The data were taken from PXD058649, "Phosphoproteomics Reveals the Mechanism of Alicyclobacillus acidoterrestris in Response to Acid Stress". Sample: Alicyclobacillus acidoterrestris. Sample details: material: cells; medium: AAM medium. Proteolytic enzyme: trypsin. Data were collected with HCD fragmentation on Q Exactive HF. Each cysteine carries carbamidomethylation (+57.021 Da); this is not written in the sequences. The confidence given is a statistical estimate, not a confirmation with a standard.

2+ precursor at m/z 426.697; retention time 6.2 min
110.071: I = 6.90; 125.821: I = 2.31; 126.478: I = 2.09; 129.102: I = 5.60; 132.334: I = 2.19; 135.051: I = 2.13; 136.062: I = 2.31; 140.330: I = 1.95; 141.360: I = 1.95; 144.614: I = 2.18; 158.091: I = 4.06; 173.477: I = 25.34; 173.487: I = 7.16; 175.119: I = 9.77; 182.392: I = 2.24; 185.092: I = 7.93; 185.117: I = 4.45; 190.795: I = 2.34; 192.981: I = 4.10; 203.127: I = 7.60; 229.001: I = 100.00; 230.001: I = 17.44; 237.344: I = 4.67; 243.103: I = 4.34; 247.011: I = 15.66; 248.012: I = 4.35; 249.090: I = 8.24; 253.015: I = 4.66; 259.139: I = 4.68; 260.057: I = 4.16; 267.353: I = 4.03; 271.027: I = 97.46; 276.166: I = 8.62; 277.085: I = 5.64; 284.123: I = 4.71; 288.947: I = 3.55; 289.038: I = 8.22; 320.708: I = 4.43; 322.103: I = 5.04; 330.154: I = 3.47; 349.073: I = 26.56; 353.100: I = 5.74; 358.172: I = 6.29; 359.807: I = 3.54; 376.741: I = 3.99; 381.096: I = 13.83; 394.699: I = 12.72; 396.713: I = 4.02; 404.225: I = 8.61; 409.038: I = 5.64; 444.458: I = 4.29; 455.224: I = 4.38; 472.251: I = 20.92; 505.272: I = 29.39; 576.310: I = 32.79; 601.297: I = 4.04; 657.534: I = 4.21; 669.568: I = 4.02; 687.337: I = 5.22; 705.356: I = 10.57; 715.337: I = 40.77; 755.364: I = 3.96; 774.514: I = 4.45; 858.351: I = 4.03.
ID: M[+15.9949]EATQTR, confident, 99%
Modifications: oxidation on M1
Bond coverage: 6 of 6
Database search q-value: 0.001
Protein match: Large ribosomal subunit protein uL22 (rplV, T0D2Q6)
Location: 1-7
Species: Alicyclobacillus acidoterrestris
Neutral mass: 851.379 Da
Stretches of unproven order: none
What each peak is: 576.310 (y5), 505.272 (y4), 394.699 (precursor-CH4SO++), 705.356 (y6), 175.119 (y1), 276.166 (y2), 404.225 (y3), 249.090 (a2), 277.085 (b2), 687.337 (y6-H2O), 284.123 (b3-CH4SO), 259.139 (y2-NH3), 158.091 (y1-NH3)